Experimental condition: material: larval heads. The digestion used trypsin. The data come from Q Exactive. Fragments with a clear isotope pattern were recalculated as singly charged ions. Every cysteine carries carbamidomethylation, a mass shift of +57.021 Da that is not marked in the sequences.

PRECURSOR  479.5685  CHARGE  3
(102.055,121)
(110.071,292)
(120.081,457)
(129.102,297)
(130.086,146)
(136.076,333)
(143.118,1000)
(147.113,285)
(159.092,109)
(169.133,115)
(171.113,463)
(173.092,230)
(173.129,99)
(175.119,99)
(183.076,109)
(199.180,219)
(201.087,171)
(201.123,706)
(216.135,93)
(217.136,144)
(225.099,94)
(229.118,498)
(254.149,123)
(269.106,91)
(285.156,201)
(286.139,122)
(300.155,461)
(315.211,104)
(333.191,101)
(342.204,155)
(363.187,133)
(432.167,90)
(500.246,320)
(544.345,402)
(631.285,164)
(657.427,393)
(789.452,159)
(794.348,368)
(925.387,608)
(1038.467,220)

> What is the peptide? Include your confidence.
VADLLMYMHSKE
ID confidence: 99%

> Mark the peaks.
363.187  y3
500.246  y4
631.285  y5
794.348  y6
925.387  y7
1038.467  y8
171.113  b2
286.139  b3
173.092  y3-H2O++
143.118  a2
201.123  internal DL-CO
216.135  internal SK
225.099  internal HS
229.118  internal DL
269.106  internal MH
300.155  internal ADL
342.204  internal DLL
432.167  internal YMH
102.055  imm(E)
110.071  imm(H)
136.076  imm(Y)

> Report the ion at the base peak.
Assignment for m/z 143.118: a2, i.e. the first 2 residues (VA), charge 1+, minus CO.